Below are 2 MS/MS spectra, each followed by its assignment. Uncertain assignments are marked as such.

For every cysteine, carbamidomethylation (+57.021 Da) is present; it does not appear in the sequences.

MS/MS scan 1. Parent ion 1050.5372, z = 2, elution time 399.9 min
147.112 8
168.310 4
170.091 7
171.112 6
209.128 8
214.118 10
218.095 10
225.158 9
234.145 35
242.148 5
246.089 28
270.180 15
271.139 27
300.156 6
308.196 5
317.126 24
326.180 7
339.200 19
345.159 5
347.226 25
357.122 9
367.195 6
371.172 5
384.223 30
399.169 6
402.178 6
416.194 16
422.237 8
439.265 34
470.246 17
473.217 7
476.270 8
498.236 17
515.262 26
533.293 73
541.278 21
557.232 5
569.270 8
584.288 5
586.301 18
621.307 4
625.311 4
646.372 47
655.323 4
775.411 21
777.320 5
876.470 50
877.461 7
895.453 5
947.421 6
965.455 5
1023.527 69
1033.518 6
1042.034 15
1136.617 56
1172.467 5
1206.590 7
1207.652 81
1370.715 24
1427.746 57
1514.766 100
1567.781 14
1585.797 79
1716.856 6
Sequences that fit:
#1 LGVNMASGYALFTEIGEISK [very strong]
Explained intensity: 82%
Bonds covered: 18 of 19
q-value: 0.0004
Protein: FAD dependent oxidoreductase domain-containing protein (TRIADDRAFT_64116, B3S2T6)
Order not shown by the fragments: L1-G2
What each peak is: y1 (147.11); y2 (234.15); y3 (347.23); y4 (476.27); y5 (533.29); y6 (646.37); y7 (775.41); y8 (876.47); y9 (1023.53); y10 (1136.62); y11 (1207.65); y12 (1370.72); y13 (1427.75); y14 (1514.77); y15 (1585.80); y16 (1716.86); b2 (171.11); b3 (270.18); b4 (384.22); b5 (515.26); b6 (586.30); b15 (1567.78); b4-NH3 (367.20); b5-NH3 (498.24); b6-NH3 (569.27); b7-H2O (655.32); b10-NH3 (947.42); b12-H2O (1206.59); p-NH3++ (1042.03); int(VN) (214.12); int(NM-CO) (218.10); int(NM) (246.09); int(GVN) (271.14); int(EIG) (300.16); int(NMA) (317.13); int(VNM) (345.16); int(GVNM) (402.18); int(VNMA) (416.19)

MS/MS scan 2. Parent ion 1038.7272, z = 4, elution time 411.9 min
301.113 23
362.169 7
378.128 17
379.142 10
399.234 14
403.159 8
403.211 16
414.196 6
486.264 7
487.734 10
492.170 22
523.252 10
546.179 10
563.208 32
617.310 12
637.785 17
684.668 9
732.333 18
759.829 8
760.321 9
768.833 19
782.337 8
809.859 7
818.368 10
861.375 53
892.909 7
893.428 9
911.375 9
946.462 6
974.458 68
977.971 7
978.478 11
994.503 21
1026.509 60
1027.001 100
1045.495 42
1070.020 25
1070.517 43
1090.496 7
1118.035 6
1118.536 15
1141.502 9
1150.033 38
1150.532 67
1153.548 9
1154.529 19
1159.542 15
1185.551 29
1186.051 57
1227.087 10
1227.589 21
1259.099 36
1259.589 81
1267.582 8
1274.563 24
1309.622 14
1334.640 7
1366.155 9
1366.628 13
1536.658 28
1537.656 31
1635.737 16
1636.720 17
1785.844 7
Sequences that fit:
#1 RLESMDEIANDFDVFACSPGLGAFELLKDETM[+15.9949]MPMR [weak]
#2 RLESMDEIANDFDVFACSPGLGAFELLKDETMM[+15.9949]PMR [weak]
Protein: FAD dependent oxidoreductase domain-containing protein (TRIADDRAFT_64116, B3S2T6)
What each peak is (top candidate): y3 (403.21); y6 (782.34); y7 (911.38); y10 (1267.58); y17++ (977.97); y18++ (1026.51); y18+++ (684.67); y19++ (1070.02); y20++ (1150.03); y21++ (1185.55); b3 (399.23); b4 (486.26); b5 (617.31); b6 (732.33); b7 (861.38); b8 (974.46); b8++ (487.73); b9 (1045.50); b9++ (523.25); b10 (1159.54); b11 (1274.56); b11++ (637.79); b13 (1536.66); b13++ (768.83); b14 (1635.74); b14++ (818.37); y9-CH4SO (1090.50); y18-CH4SO++ (994.50); y20-CH4SO++ (1118.04); y21-CH4SO++ (1153.55); b13-H2O++ (759.83); b13-NH3++ (760.32); b14-NH3++ (809.86); a8 (946.46); int(AND) (301.11); int(FDV) (362.17); int(DFD) (378.13); int(FAC) (379.14); int(IAND) (414.20); int(NDFD) (492.17); y17++ isotope (978.48); y19++ isotope (1070.52); y20-CH4SO++ isotope (1118.54); y20++ isotope (1150.53); y21++ isotope (1186.05); b13 isotope (1537.66)

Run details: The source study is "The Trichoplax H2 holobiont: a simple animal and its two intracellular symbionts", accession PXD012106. This sample is of Trichoplax sp. H2 origin. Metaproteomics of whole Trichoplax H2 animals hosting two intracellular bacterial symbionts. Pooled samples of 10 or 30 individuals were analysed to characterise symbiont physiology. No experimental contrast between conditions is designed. Digestion: trypsin. The spectra come from Q Exactive, and fragmentation was by HCD.